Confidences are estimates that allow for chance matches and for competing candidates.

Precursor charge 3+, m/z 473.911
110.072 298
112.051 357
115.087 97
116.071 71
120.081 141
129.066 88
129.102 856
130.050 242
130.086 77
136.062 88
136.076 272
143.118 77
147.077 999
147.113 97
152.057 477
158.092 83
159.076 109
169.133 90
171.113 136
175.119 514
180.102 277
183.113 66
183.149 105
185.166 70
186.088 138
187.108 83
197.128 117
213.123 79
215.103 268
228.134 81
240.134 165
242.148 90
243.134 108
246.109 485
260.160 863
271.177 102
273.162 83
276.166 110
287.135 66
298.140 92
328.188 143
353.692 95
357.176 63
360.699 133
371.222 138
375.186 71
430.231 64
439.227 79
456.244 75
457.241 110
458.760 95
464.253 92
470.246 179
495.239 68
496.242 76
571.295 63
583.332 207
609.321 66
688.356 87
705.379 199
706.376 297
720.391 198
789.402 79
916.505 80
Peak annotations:
- H immonium, 110.072
- y1-NH3, 158.092
- y1, 175.119
- b2-CH4SO, 197.128
- y6^2, 360.699
- y8^2, 458.760
- y4, 470.246
- y10-H2O^2, 571.295
- y5, 583.332
- y6, 720.391
- y8, 916.505
Putative peptide: LM(ox)ENPVHLASHR
Confidence: 90%
Molecular formula: C60H98N20O18S
Intensity explained: 17%
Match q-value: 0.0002
Order not fixed by the main ion series: L1-N4, P5-V6, A9-H11

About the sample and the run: Protease: trypsin. Recorded with HCD fragmentation (instrument: Q Exactive).